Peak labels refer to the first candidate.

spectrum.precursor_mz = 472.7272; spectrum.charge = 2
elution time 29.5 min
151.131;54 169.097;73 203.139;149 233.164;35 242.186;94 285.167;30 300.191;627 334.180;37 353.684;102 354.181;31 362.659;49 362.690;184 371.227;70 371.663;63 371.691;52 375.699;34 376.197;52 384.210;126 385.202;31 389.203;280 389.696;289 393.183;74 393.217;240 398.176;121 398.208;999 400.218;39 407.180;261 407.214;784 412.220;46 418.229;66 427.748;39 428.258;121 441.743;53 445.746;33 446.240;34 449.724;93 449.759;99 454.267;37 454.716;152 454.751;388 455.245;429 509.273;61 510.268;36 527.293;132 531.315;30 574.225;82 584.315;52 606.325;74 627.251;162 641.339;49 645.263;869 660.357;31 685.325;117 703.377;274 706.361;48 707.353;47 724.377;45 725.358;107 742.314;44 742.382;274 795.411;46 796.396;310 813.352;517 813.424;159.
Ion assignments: y2 +AL = 203.139; y3 +P = 300.191; y4 +A = 371.227; b5 = 574.225; b6 +A = 645.263; b7 +P = 742.314; b7++ = 371.663; b8 +A = 813.352; b8++ = 407.180; b6-H2O = 627.251; b7-H2O++ = 362.659; b8-H2O++ = 398.176
Plausible peptides:
1) YHEGSAPAL (firm, 99%)
PTMs: none; Calculated monoisotopic mass: 943.4399 Da; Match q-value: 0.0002; Taxon: Homo sapiens; Precursor neutral mass: 943.440 Da; Residues whose order the peaks leave open: Y1-S5
Probably co-isolated: QRELGGTAL, charge 2, m/z 472.76; its peaks: b2 = 285.167; y5 = 418.229; b4 = 527.293; y6 = 531.315; b5 = 584.315; b6 = 641.339; y7 = 660.357; b7 = 742.382; b8 = 813.424

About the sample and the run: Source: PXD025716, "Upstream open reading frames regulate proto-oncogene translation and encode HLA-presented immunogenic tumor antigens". The biological source of the sample is Homo sapiens. Recorded for this sample: material: CD34-enriched hematopoietic progenitor cells from mobilized blood; clinical group: benign (no hematological malignancy); extract: HLA class I peptides (W6/32 immunoaffinity); method: nano-LC-MS/MS, Orbitrap Fusion Lumos, CID, positive. The peptides under study were measured in the absence of a protease digestion step. The technique used to fragment the peptides was CID.